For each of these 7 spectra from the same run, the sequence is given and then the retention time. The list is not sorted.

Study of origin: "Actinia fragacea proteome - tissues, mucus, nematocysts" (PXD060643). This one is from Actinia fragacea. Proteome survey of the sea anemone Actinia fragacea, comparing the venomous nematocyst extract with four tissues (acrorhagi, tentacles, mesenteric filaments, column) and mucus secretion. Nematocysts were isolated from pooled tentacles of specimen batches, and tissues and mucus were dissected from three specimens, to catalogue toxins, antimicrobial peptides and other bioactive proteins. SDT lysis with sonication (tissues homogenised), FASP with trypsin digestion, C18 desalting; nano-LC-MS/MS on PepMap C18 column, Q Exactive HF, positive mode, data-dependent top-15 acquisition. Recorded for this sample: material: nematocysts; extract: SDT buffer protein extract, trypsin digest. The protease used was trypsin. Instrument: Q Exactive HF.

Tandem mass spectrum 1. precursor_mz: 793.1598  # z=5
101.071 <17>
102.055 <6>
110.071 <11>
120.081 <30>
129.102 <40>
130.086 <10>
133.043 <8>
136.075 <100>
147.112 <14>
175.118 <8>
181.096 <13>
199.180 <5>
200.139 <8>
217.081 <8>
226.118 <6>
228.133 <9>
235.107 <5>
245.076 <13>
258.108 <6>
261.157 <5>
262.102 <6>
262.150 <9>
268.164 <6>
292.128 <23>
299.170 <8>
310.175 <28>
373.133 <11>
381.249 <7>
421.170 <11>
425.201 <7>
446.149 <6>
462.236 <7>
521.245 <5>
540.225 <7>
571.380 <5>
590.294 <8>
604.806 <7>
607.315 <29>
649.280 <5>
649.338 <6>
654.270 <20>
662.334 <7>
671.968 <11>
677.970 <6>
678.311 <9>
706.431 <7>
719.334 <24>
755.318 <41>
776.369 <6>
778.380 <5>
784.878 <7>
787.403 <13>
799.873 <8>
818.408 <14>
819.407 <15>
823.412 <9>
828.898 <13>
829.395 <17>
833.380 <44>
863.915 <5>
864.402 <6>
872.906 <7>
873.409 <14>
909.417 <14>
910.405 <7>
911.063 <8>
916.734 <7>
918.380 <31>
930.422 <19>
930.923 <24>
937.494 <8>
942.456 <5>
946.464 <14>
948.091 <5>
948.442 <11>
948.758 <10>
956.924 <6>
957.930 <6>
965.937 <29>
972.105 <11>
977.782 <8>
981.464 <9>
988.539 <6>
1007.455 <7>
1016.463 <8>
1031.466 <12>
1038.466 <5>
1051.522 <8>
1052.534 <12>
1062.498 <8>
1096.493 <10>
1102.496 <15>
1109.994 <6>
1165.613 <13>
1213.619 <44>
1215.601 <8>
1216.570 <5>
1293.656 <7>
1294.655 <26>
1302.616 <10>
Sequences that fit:
1. KTTMQEVYDKFGLDC[Carbamidomethyl]NTADFTGHSLALYTNDDYK | 0.90
Matched peaks:
| m/z | ion |
|---|---|
| 136.075 | imm. Y |
| 755.318 | y6 |
| 129.102 | y1-H2O |
| 918.380 | y7 |
| 120.081 | imm. F |
| 965.937 | b16^2+ |
| 310.175 | y2 |
| 930.923 | y16^2+ isotope |
| 719.334 | b6 |
| 654.270 | y5 |
| 930.422 | y16^2+ |
| 829.395 | b14^2+ isotope |
| 101.071 | imm. Q |
| 1102.496 | y9 |
| 147.112 | y1 |
| 818.408 | b7 |
| 828.898 | b14^2+ |
| 1031.466 | y8 |
| 110.071 | imm. H |
| 1096.493 | b9 |
| 130.086 | y1-NH3 |
| 1302.616 | y11 |
| 678.311 | b17^3+ isotope |
| 981.464 | b8 |
| 133.043 | imm. C(cam) |
| 977.782 | b26^3+ |
| 1016.463 | b17^2+ |
| 590.294 | b5 |
| 462.236 | b4 |
| 1007.455 | b17-H2O^2+ |
| 425.201 | y3 |
| 540.225 | y4 |
| 872.906 | y15^2+ |
| 446.149 | int. TNDD |
| 864.402 | y15-NH3^2+ |
| 677.970 | b17^3+ |
| 102.055 | imm. E |
| 262.102 | y4-NH3^2+ |
| 258.108 | int. QE |
| 956.924 | b16-H2O^2+ |
| 863.915 | y15-H2O^2+ |
Probably co-isolated: YQELDIEVFDSVK, 2+, precursor 792.89. Ions: b2 292.128, b3 421.170, b5 649.280, y7 823.412, y9 1051.522, y11 1293.656
Eluted at 69.0 min

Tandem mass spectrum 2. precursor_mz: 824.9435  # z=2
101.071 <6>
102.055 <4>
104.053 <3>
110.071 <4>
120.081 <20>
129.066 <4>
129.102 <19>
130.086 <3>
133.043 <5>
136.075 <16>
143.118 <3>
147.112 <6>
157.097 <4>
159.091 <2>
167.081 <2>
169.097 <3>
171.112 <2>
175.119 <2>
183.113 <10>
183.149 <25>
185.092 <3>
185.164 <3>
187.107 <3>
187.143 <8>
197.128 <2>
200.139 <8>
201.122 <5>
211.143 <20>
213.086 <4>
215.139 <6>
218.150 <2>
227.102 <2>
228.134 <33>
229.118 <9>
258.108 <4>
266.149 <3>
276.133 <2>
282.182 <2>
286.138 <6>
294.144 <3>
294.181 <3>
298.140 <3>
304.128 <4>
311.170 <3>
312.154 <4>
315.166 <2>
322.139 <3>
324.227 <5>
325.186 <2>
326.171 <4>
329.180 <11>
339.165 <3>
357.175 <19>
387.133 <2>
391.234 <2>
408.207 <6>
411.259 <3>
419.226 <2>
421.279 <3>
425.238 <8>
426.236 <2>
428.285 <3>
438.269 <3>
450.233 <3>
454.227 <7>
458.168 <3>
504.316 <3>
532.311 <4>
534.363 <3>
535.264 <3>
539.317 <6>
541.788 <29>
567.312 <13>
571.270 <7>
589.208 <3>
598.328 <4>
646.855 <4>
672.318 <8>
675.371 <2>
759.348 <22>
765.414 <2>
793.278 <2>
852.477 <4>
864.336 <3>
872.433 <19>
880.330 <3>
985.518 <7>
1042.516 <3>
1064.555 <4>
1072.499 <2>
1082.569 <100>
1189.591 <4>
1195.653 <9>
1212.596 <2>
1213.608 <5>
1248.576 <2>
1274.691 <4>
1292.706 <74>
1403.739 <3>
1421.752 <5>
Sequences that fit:
1. AGVEPLPLLSTYSSSK | 0.99
Matched peaks:
| m/z | ion |
|---|---|
| 1082.569 | y10 |
| 1292.706 | y12 |
| 228.134 | b3 |
| 541.788 | y10^2+ |
| 183.149 | int. PL-CO |
| 759.348 | y7 |
| 211.143 | int. PL |
| 129.102 | y1-H2O |
| 872.433 | y8 |
| 357.175 | b4 |
| 136.075 | imm. Y |
| 567.312 | b6 |
| 329.180 | a4 |
| 183.113 | int. LS-H2O |
| 229.118 | int. VE |
| 1195.653 | y11 |
| 200.139 | a3 |
| 672.318 | y6 |
| 454.227 | b5 |
| 985.518 | y9 |
| 571.270 | y5 |
| 539.317 | a6 |
| 286.138 | int. GVE |
| 408.207 | y4 |
| 101.071 | a2 |
| 147.112 | y1 |
| 201.122 | int. LS |
| 1421.752 | y13 |
| 324.227 | int. LPL |
| 326.171 | int. VEP |
| 157.097 | int. GV |
| 598.328 | y11^2+ |
| 102.055 | imm. E |
| 1274.691 | y12-H2O |
| 646.855 | y12^2+ |
| 129.066 | b2 |
| 1064.555 | y10-H2O |
| 339.165 | b4-H2O |
| 130.086 | y1-NH3 |
| 421.279 | int. PLPL |
| 1403.739 | y13-H2O |
| 411.259 | int. PLLS |
| 534.363 | int. PLPLL |
| 227.102 | int. EP |
| 426.236 | a5 |
| 675.371 | int. PLLSTY |
Eluted at 64.1 min

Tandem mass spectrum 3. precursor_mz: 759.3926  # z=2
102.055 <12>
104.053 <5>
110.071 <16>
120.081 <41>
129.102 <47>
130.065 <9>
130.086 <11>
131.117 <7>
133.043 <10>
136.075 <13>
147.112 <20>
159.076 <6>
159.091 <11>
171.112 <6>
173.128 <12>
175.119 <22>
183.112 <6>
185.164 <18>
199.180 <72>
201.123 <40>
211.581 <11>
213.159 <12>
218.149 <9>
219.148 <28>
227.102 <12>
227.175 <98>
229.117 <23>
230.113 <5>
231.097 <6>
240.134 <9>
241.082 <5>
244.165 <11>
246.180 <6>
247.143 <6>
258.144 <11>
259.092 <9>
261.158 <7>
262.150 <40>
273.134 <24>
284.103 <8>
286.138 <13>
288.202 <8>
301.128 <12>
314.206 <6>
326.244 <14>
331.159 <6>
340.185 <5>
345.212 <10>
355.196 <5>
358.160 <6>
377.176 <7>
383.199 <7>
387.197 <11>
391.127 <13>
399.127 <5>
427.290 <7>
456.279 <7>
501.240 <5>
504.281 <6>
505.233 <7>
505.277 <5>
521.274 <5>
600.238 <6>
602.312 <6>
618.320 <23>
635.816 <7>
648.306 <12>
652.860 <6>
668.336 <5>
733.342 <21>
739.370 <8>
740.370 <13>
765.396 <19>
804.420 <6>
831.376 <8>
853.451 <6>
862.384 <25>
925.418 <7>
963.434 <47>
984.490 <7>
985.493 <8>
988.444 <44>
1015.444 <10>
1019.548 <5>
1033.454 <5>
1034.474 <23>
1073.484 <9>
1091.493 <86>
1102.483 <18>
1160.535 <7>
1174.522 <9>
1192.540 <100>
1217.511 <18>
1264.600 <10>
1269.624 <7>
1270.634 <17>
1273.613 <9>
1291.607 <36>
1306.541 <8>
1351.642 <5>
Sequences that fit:
1. LLVTGATEDLQDSR | 0.99
Matched peaks:
| m/z | ion |
|---|---|
| 1192.540 | y11 |
| 227.175 | b2 |
| 1091.493 | y10 |
| 199.180 | a2 |
| 963.434 | y8 |
| 262.150 | y2 |
| 201.123 | int. VT |
| 1291.607 | y12 |
| 862.384 | y7 |
| 618.320 | y5 |
| 229.117 | int. DL |
| 1034.474 | y9 |
| 175.119 | y1 |
| 733.342 | y6 |
| 185.164 | int. LV-CO |
| 326.244 | b3 |
| 173.128 | int. VT-CO |
| 102.055 | imm. E |
| 213.159 | int. LV |
| 258.144 | int. VTG |
| 1174.522 | y11-H2O |
| 1073.484 | y10-H2O |
| 240.134 | int. VTG-H2O |
| 505.233 | y4 |
| 427.290 | b4 |
| 377.176 | y3 |
| 183.112 | int. VT-H2O |
| 159.076 | int. TG |
| 358.160 | int. EDL |
| 231.097 | int. TE |
| 314.206 | int. LVT |
| 331.159 | int. TGAT |
| 230.113 | int. TGA |
Eluted at 43.7 min

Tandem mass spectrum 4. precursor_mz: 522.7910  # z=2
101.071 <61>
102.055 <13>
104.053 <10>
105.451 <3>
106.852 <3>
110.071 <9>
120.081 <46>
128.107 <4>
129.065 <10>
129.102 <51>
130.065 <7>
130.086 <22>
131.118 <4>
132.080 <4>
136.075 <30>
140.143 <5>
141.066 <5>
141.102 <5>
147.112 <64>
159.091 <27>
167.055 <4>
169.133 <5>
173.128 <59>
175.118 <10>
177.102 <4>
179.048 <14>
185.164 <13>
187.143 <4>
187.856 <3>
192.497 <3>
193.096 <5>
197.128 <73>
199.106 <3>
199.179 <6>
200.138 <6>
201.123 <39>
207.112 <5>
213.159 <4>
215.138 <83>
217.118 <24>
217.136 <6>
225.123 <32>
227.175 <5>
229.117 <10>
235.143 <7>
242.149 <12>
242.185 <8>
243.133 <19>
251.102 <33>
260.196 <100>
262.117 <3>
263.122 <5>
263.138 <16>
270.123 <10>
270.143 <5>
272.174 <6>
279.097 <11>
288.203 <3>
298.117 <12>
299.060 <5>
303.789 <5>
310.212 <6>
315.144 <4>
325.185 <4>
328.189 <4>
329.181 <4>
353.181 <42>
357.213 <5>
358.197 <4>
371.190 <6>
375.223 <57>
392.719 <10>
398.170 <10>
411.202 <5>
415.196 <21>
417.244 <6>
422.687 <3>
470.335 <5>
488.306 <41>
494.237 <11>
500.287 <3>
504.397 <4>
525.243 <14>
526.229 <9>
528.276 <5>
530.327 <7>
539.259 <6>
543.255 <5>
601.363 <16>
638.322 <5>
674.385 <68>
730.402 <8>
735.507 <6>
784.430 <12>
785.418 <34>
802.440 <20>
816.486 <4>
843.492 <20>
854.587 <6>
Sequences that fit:
1. ELQWLDLK | 0.99
Matched peaks:
| m/z | ion |
|---|---|
| 260.196 | y2 |
| 215.138 | a2 |
| 674.385 | y5 |
| 147.112 | y1 |
| 101.071 | imm. Q |
| 375.223 | y3 |
| 129.102 | y1-H2O |
| 353.181 | b3-H2O |
| 488.306 | y4 |
| 201.123 | int. LD-CO |
| 785.418 | y6-NH3 |
| 225.123 | b2-H2O |
| 159.091 | imm. W |
| 130.086 | y1-NH3 |
| 415.196 | int. WLD |
| 802.440 | y6 |
| 243.133 | b2 |
| 102.055 | a1 |
| 784.430 | y6-H2O |
| 242.149 | int. LQ |
| 229.117 | int. LD |
| 392.719 | y6-H2O^2+ |
| 242.185 | y2-H2O |
| 371.190 | b3 |
| 539.259 | b4-H2O |
| 357.213 | y3-H2O |
| 543.255 | int. QWLD |
| 528.276 | int. WLDL |
| 315.144 | int. QW |
| 358.197 | y3-NH3 |
| 329.181 | y5-NH3^2+ |
Eluted at 62.8 min

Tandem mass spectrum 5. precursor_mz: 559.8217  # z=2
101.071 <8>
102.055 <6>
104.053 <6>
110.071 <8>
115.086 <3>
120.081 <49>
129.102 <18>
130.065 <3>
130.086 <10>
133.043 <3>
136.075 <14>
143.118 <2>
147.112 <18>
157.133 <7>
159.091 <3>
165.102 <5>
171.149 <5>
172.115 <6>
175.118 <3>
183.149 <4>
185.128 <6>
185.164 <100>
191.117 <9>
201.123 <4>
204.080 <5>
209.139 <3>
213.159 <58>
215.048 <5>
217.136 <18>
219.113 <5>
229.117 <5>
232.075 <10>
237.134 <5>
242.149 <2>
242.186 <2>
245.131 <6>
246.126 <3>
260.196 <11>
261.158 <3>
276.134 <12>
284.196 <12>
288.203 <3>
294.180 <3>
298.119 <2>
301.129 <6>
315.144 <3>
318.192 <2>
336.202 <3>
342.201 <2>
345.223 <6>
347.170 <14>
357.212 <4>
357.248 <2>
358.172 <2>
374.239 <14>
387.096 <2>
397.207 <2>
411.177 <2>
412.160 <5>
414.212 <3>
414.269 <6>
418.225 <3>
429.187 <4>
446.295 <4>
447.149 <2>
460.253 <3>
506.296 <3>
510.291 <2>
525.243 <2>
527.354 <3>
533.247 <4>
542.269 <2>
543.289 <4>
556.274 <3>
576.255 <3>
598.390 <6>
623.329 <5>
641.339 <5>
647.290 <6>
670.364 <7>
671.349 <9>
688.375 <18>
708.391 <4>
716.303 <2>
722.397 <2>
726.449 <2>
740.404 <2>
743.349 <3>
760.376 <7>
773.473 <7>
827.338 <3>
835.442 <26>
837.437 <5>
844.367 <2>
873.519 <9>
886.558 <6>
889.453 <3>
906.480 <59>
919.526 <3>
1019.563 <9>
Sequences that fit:
1. VLAFQWNIK | 0.99
Matched peaks:
| m/z | ion |
|---|---|
| 185.164 | a2 |
| 906.480 | y7 |
| 213.159 | b2 |
| 120.081 | imm. F |
| 835.442 | y6 |
| 147.112 | y1 |
| 129.102 | y1-H2O |
| 688.375 | y5 |
| 347.170 | int. AFQ |
| 374.239 | y3 |
| 276.134 | int. FQ |
| 284.196 | b3 |
| 260.196 | y2 |
| 130.086 | y1-NH3 |
| 671.349 | y5-NH3 |
| 1019.563 | y8 |
| 191.117 | int. AF-CO |
| 101.071 | imm. Q |
| 157.133 | int. LA-CO |
| 185.128 | int. LA |
| 301.129 | int. WN |
| 219.113 | int. AF |
| 357.212 | y3-NH3 |
| 429.187 | int. QWN |
| 533.247 | int. AFQW |
| 543.289 | y4-NH3 |
| 889.453 | y7-NH3 |
| 159.091 | imm. W |
| 460.253 | int. LAFQ |
| 418.225 | y6^2+ |
| 315.144 | int. QW |
| 576.255 | int. FQWN |
| 414.212 | int. WNI |
| 510.291 | y8^2+ |
| 542.269 | int. QWNI |
| 242.186 | y2-H2O |
Eluted at 62.3 min

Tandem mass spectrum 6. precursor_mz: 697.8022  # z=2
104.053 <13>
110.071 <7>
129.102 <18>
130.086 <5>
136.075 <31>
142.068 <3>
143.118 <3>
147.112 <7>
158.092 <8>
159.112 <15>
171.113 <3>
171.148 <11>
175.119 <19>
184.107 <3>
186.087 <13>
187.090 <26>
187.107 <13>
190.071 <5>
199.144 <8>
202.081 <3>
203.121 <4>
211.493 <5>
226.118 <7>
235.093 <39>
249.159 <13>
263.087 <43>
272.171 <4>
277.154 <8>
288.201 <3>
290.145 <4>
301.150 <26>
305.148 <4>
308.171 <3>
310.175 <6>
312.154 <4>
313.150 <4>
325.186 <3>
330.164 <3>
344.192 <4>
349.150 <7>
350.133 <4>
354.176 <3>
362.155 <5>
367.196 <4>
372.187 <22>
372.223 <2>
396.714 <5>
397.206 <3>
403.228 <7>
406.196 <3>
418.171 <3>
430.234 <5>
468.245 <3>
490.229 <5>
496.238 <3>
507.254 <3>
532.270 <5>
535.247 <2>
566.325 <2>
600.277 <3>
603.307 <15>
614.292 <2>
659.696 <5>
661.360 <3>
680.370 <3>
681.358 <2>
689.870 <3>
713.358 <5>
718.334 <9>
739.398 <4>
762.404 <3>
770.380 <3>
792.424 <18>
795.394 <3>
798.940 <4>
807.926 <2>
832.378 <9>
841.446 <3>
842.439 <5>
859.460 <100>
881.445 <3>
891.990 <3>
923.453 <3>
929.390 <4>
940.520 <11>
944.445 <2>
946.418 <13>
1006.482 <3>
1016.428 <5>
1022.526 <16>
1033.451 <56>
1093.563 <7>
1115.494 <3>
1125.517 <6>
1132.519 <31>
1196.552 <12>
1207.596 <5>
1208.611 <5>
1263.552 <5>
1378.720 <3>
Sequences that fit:
1. MMVSNNDAELDR | 0.99
Matched peaks:
| m/z | ion |
|---|---|
| 1033.451 | y9 |
| 263.087 | b2 |
| 235.093 | a2 |
| 1132.519 | y10 |
| 301.150 | int. VSN |
| 175.119 | y1 |
| 603.307 | y5 |
| 946.418 | y8 |
| 104.053 | imm. M |
| 832.378 | y7 |
| 718.334 | y6 |
| 158.092 | y1-NH3 |
| 403.228 | y3 |
| 1016.428 | y9-NH3 |
| 362.155 | b3 |
| 532.270 | y4 |
| 1263.552 | y11 |
| 929.390 | y8-NH3 |
| 290.145 | y2 |
| 1115.494 | y10-NH3 |
Probably co-isolated: VVASDQNTYELR, 2+, precursor 697.85. Ions: b2 199.144, y2 288.201, y5 681.358, y6 795.394, y7 923.453, y9 1125.517, y10 1196.552
Eluted at 30.0 min

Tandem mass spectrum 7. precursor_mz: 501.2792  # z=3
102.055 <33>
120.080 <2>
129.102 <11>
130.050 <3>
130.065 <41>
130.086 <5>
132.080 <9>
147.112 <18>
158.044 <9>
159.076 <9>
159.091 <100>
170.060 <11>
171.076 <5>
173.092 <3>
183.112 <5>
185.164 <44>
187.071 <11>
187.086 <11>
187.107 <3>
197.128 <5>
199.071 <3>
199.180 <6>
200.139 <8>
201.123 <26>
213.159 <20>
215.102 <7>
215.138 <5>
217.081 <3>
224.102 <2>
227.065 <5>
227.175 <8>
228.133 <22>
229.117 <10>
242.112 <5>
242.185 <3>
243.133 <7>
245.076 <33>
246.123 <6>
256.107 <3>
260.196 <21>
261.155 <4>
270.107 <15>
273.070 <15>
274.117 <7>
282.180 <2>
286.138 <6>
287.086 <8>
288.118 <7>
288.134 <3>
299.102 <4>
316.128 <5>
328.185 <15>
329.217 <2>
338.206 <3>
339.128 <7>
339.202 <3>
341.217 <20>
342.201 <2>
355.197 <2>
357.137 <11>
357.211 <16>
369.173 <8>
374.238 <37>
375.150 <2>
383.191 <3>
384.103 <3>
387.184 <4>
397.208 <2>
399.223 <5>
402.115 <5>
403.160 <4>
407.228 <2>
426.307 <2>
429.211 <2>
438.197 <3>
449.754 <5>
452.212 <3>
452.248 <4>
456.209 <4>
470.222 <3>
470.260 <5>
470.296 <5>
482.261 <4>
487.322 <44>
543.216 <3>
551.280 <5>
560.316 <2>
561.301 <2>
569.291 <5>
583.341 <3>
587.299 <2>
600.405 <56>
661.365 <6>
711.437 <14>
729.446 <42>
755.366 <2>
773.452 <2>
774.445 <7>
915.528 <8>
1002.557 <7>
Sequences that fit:
1. IVDATSWELLNLK | 0.99
Matched peaks:
| m/z | ion |
|---|---|
| 159.091 | imm. W |
| 600.405 | y5 |
| 185.164 | a2 |
| 487.322 | y4 |
| 729.446 | y6 |
| 374.238 | y3 |
| 102.055 | imm. E |
| 228.133 | int. LN |
| 260.196 | y2 |
| 213.159 | b2 |
| 341.217 | int. LLN |
| 147.112 | y1 |
| 357.211 | y3-NH3 |
| 270.107 | int. DAT-H2O |
| 328.185 | b3 |
| 711.437 | y6-H2O |
| 187.071 | int. DA |
| 129.102 | y1-H2O |
| 159.076 | int. DA-CO |
| 200.139 | int. LN-CO |
| 915.528 | y7 |
| 227.175 | int. LL |
| 274.117 | int. SW |
| 215.102 | int. VD |
| 288.118 | int. DAT |
| 243.133 | int. EL |
| 1002.557 | y8 |
| 246.123 | int. SW-CO |
| 286.138 | int. VDA |
| 199.180 | int. LL-CO |
| 316.128 | int. WE |
| 569.291 | b6-H2O |
| 470.260 | int. ELLN |
| 130.086 | y1-NH3 |
| 215.138 | int. EL-CO |
| 399.223 | b4 |
| 449.754 | y7-NH3^2+ |
| 470.296 | y4-NH3 |
| 482.261 | b5-H2O |
| 403.160 | int. SWE |
| 387.184 | int. VDAT |
| 256.107 | int. SW-H2O |
| 187.107 | int. VD-CO |
| 288.134 | int. WE-CO |
| 242.185 | y2-H2O |
| 173.092 | int. AT |
| 375.150 | int. DATS |
| 755.366 | b7-H2O |
| 587.299 | b6 |
| 429.211 | int. WEL |
Eluted at 72.0 min